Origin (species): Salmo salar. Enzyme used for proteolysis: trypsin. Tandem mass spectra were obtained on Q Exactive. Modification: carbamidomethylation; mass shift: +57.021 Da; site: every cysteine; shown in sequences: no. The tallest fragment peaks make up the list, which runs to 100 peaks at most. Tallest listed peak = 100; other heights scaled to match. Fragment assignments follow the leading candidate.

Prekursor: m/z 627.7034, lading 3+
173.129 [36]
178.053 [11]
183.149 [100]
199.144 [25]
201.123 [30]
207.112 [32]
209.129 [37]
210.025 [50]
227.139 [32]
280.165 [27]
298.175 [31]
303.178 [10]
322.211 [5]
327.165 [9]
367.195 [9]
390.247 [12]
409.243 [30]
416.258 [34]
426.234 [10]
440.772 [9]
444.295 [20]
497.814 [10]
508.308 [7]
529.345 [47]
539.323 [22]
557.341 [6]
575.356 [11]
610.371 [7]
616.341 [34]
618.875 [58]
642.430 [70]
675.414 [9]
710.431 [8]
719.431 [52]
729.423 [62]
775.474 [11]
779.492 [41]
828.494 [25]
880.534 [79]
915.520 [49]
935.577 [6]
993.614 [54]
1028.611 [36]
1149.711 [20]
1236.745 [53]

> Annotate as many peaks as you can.
y3 (303.178), y4 (416.258), y5 (529.345), y6 (642.430), y7 (779.492), y7^2 (390.247), y8 (880.534), y8^2 (440.772), y9 (993.614), y11 (1149.711), y11^2 (575.356), y12 (1236.745), y12^2 (618.875), y13^2 (675.414), y15^2 (775.474), a2 (207.112), int(IS-CO) (173.129), int(IS) (201.123), int(SPI-H2O) (280.165), int(SPI) (298.175)

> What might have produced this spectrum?
FSPISISGVLTHLLLGAR
Confidence in the match: confident

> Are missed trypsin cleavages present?
None were missed.